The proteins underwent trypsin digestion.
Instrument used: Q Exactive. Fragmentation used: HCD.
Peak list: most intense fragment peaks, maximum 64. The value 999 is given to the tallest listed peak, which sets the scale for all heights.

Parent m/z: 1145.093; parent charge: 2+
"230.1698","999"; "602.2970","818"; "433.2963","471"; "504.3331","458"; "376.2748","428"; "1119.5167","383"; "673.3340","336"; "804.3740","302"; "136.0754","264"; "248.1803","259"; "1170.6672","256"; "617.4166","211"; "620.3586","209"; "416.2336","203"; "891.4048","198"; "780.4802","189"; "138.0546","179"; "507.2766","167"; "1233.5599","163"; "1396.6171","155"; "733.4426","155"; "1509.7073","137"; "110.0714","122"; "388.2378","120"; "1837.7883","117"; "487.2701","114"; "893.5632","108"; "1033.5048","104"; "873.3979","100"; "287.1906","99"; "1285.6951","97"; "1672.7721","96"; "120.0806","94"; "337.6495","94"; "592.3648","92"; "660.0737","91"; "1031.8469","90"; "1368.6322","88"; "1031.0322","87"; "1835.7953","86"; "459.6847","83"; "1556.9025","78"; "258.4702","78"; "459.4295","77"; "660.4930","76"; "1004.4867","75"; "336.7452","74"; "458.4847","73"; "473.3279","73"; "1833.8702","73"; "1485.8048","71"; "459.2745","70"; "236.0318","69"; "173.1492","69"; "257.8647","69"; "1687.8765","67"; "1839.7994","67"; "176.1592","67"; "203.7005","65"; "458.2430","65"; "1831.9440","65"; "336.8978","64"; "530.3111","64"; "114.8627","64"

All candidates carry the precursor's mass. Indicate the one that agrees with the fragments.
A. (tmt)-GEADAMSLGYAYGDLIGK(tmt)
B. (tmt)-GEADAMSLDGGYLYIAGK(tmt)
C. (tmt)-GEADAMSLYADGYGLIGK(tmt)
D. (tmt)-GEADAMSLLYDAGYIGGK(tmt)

B - (tmt)-GEADAMSLDGGYLYIAGK(tmt). Totals of matched b and y ions: 13 for A, 23 for B, 13 for C and 13 for D.

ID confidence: 0.99
Annotation: 136.0754 = imm. Y | 230.1698 = tag ion | 287.1906 = b1 | 376.2748 = y1 | 388.2378 = a2 | 416.2336 = b2 | 433.2963 = y2 | 459.2745 = a3 | 487.2701 = b3 | 504.3331 = y3 | 602.2970 = b4 | 617.4166 = y4 | 673.3340 = b5 | 780.4802 = y5 | 804.3740 = b6 | 873.3979 = b7-H2O | 891.4048 = b7 | 893.5632 = y6 | 1004.4867 = b8 | 1119.5167 = b9 | 1170.6672 = y9 | 1233.5599 = b11 | 1285.6951 = y10 | 1368.6322 = a12 | 1396.6171 = b12 | 1485.8048 = y12 | 1509.7073 = b13 | 1672.7721 = b14 | 1687.8765 = y14